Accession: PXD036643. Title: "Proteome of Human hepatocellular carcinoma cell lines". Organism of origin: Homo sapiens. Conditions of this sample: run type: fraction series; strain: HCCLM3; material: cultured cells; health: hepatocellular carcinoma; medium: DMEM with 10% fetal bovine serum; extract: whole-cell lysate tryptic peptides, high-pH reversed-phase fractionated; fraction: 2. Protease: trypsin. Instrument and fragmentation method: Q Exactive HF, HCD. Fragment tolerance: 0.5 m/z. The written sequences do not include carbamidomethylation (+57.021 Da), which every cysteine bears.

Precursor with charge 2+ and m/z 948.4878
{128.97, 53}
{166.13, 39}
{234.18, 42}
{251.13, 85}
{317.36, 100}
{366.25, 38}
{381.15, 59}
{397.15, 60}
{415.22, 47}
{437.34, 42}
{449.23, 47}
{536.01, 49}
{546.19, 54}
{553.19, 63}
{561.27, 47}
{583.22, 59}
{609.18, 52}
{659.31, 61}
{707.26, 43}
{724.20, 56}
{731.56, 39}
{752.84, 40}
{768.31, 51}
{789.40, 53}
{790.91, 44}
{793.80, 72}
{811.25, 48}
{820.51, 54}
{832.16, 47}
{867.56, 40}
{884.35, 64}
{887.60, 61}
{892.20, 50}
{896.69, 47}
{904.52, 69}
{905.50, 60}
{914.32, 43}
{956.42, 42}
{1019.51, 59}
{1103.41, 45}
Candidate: IHDKEAVSEVELGGN[Deamidated]GLK (high)
Modifications: deamidation on N15 | Calculated mass: 1894.9636 Da | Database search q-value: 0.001 | Precursor neutral mass: 1894.961 Da | Order taken from the database: K4-V7, S8-E9, V10-E11, G13-N15, G16-K18
Explained peaks: y3 317.36, b2 251.13, y9 887.60, y7 659.31, y6 546.19, y17^2 892.20, y11 1103.41, b3 366.25